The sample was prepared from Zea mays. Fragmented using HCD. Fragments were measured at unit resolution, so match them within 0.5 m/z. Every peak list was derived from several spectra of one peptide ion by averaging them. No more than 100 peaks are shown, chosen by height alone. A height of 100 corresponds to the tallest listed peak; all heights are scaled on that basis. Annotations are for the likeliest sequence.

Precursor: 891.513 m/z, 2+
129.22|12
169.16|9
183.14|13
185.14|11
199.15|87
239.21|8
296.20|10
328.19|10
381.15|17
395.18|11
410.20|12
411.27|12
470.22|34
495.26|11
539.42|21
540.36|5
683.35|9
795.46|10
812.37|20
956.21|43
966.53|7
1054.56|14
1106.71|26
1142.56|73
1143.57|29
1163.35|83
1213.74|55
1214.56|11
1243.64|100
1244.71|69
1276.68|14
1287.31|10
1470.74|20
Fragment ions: 1142.56 y(10); 1243.64 y(11); 1470.74 y(13); 199.15 b(2); 539.42 b(5); 129.22 y(1)-H2O; 1054.56 y(9)-NH3; 683.35 a(7); 540.36 b(5) iso1; 1143.57 y(10) iso1; 1244.71 y(11) iso1
Candidate: VVLNLTAPMQLVNELK, probability 0.90
Theoretical neutral mass: 1781.0121 Da